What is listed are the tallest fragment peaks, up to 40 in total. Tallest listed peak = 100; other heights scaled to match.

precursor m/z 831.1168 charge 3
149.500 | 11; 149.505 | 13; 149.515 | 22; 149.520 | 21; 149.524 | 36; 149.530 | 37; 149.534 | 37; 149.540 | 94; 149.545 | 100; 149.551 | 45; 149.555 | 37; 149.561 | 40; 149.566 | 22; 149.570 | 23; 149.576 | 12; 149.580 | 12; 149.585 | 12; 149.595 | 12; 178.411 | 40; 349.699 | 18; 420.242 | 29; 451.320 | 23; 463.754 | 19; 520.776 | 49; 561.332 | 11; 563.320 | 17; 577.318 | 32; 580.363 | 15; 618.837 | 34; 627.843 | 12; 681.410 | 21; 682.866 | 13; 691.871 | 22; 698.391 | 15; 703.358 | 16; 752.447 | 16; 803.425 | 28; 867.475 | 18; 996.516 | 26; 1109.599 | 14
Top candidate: [TMTpro]-QQHIDNITQIEDATEK[TMTpro]
Estimated confidence: 99%
Chemical formula: C94[13C]14H177N25[15N]4O37; Calculated monoisotopic mass: 2490.3211 Da; Cleavages seen: 13 of 15; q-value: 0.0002; From protein: Tripartite motif-containing protein 14 (TRIM14, Q14142); Location: 84-99; Measured neutral mass: 2490.329 Da
Fragment annotation:
ion	m/z
b6 2+	520.776
b8-H2O 2+	618.837
b7 2+	577.318
y6	996.516
y1	451.320
b9 2+	691.871
y3	681.410
b5 2+	463.754
b3 2+	349.699
y5	867.475
y4	752.447
b3	698.391
y2	580.363
y7	1109.599
b9-H2O 2+	682.866
b8 2+	627.843
b2	561.332

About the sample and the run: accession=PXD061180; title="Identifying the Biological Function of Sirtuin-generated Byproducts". Origin (species): Homo sapiens. Sample conditions: strain: HCT116; material: cell lysate; extract: soluble fraction after 48-58 °C heat gradient; multiplexed treatments: water control, O-acetyl-ADP-ribose, ADP-ribose, nicotinamide, NAD, AMP (1 mM each). Protease: trypsin. Spectra from Orbitrap Fusion Lumos, fragmentation method HCD.